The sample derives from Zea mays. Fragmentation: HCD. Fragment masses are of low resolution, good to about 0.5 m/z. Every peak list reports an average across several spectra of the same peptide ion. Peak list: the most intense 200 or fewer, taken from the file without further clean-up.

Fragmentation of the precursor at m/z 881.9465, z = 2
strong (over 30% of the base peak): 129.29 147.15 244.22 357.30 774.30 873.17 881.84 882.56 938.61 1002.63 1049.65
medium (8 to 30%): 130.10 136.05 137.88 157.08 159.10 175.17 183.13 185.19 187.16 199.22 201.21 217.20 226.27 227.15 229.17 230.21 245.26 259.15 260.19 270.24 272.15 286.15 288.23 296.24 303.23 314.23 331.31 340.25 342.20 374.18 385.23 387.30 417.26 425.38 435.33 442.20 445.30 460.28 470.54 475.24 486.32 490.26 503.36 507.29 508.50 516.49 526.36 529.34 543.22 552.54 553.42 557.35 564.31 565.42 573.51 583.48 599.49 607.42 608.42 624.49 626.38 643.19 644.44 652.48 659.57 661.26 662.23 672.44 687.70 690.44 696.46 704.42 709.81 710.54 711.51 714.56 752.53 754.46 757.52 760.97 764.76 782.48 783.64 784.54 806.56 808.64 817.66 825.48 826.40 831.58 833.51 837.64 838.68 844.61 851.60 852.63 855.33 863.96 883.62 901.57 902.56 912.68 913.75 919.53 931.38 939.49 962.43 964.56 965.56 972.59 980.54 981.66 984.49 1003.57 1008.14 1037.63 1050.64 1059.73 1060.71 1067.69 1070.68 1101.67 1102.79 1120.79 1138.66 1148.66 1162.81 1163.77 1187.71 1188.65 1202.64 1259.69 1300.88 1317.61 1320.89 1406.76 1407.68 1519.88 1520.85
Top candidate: ESPESALHESPIELPK, 0.99
Modified residues: none; Molecular formula: C77H123N19O28; Calculated mass: 1761.8785 Da; Share of listed intensity explained: 26%; Order not fixed by the main ion series: S5-A6
Peak annotations:
y2	244.22
y14^2+	774.30
parent-H2O^2+	873.17
y9	1049.65
y1-H2O	129.29
y3	357.30
y1	147.15
b13	1406.76
y8	912.68
y6	696.46
y9 isotope	1050.64
b3	314.23
y7	783.64
y10	1162.81
b3-H2O	296.24
b9	980.54
b9-H2O	962.43
y8 isotope	913.75
y15^2+	817.66
b2	217.20
b13 isotope	1407.68
y5	599.49
a3	286.15
y4	486.32
y10 isotope	1163.77
y3-NH3	340.25
y12	1320.89